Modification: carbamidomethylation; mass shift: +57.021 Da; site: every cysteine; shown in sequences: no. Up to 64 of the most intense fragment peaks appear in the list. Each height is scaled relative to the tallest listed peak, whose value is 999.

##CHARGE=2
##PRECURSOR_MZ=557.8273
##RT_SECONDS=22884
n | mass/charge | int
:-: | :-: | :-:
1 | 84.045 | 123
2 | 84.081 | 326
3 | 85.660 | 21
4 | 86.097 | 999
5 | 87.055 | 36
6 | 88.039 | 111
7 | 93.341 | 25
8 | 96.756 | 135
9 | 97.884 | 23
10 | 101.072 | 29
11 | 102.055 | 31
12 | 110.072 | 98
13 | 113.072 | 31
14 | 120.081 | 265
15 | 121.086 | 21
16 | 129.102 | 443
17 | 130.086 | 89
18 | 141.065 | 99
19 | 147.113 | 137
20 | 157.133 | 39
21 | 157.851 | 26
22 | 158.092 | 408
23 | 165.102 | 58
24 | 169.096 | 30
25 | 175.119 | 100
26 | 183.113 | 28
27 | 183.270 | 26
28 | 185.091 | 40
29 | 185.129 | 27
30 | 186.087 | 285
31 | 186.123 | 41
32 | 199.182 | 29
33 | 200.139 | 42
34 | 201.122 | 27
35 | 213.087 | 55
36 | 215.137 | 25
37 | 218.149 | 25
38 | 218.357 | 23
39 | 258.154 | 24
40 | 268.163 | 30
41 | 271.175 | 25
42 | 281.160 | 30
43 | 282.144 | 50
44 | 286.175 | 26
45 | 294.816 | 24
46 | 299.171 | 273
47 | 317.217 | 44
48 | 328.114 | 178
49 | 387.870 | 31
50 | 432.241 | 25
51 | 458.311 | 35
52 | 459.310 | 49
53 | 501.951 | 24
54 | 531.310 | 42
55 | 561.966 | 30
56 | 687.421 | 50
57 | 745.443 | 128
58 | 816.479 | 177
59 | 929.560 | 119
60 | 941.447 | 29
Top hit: NALATLVDAVK, good, 95%
Calculated mass: 1113.6394 Da; Mass error: +0.6 ppm; Bond coverage: 7 of 10; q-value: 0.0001; Protein match: 60S ribosomal protein L7a (TRIADDRAFT_37190, B3RP05); Observed mass: 1113.640 Da; Residues the ladder does not order: N1-A2, T5-L6, A9-V10
Peak labels: 147.113 is y1+, 317.217 is y3+, 432.241 is y4+, 531.310 is y5+, 745.443 is y7+, 816.479 is y8+, 929.560 is y9+, 186.087 is b2+, 299.171 is b3+, 129.102 is y1-H2O+, 130.086 is y1-NH3+, 281.160 is b3-H2O+, 282.144 is b3-NH3+, 87.055 is a1+, 158.092 is a2+, 271.175 is a3+, 157.133 is internal AL-CO, 185.129 is internal AL, 215.137 is internal TL, 268.163 is internal LAT-H2O, 286.175 is internal LAT, 84.081 is imm(K-NH3), 86.097 is imm(L/I), 88.039 is imm(D)

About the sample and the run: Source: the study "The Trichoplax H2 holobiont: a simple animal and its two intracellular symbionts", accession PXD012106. Taxonomy: Trichoplax sp. H2. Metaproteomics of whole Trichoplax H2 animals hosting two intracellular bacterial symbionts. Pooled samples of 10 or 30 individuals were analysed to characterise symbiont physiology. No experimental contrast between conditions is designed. The sample: material: whole animals. Digested with trypsin. Run on Q Exactive, fragmented with HCD.